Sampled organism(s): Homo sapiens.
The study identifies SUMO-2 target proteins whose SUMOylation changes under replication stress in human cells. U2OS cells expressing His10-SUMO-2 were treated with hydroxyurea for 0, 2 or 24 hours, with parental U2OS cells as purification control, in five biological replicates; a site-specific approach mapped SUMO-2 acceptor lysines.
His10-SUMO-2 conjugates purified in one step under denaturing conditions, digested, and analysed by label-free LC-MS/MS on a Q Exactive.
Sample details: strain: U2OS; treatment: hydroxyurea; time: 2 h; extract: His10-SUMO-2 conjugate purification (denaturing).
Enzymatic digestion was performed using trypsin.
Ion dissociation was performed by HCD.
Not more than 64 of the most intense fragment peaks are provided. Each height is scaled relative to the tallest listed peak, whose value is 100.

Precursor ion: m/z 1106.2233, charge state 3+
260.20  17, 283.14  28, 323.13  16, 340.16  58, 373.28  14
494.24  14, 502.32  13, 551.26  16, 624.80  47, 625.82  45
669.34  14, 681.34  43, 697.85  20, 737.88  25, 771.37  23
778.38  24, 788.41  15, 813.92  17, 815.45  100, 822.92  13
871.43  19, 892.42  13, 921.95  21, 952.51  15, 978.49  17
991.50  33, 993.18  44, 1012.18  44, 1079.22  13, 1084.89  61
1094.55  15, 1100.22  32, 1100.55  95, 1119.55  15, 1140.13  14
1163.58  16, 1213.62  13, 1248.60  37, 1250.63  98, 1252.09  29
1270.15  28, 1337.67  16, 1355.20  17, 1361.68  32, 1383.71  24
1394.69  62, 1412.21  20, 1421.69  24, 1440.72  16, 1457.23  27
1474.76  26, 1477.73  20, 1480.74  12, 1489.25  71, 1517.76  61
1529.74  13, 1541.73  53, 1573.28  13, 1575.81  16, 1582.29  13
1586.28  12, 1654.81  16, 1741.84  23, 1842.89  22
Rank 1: GPQGPGGGGINVQEILTSIM(+15.99)GSPNSHPSEELLK
Certainty: very strong, 98%
Monoisotopic mass: 3315.6405 Da
Precursor error: +2.3 ppm
Matched intensity: 79%
Measured neutral mass: 3315.648 Da
Order not shown by the fragments: G1-Q3, G9-I10, P23-S25, P27-E29, L32-K33
Fragment matches:
260.20  17 <y2>, 283.14  28 <b3>, 323.13  16 <b4-NH3>, 340.16  58 <b4>, 373.28  14 <y3>
494.24  14 <?>, 502.32  13 <y4>, 551.26  16 <b7>, 624.80  47 <?>, 625.82  45 <y11++>
669.34  14 <y12++>, 681.34  43 <?>, 697.85  20 <y13++>, 737.88  25 <?>, 771.37  23 <y14++>
778.38  24 <b10>, 788.41  15 <?>, 813.92  17 <?>, 815.45  100 <y7>, 822.92  13 <?>
871.43  19 <y16++>, 892.42  13 <b11>, 921.95  21 <y17++>, 952.51  15 <y8>, 978.49  17 <y18++>
991.50  33 <b12>, 993.18  44 <?>, 1012.18  44 <y30+++>, 1079.22  13 <?>, 1084.89  61 <parent-CH4SO+++>
1094.55  15 <?>, 1100.22  32 <parent-H2O+++>, 1100.55  95 <parent-NH3+++>, 1119.55  15 <b13>, 1140.13  14 <?>
1163.58  16 <y21++>, 1213.62  13 <?>, 1248.60  37 <b14>, 1250.63  98 <y11>, 1252.09  29 <?>
1270.15  28 <y23++>, 1337.67  16 <y12>, 1355.20  17 <y25++>, 1361.68  32 <b15>, 1383.71  24 <y26++>
1394.69  62 <y13>, 1412.21  20 <y27++>, 1421.69  24 <?>, 1440.72  16 <y28++>, 1457.23  27 <?>
1474.76  26 <b16>, 1477.73  20 <y14-CH4SO>, 1480.74  12 <y29-NH3++>, 1489.25  71 <y29++>, 1517.76  61 <y30++>
1529.74  13 <?>, 1541.73  53 <y14>, 1573.28  13 <y31-NH3++>, 1575.81  16 <b17>, 1582.29  13 <?>
1586.28  12 <?>, 1654.81  16 <y15>, 1741.84  23 <y16>, 1842.89  22 <y17>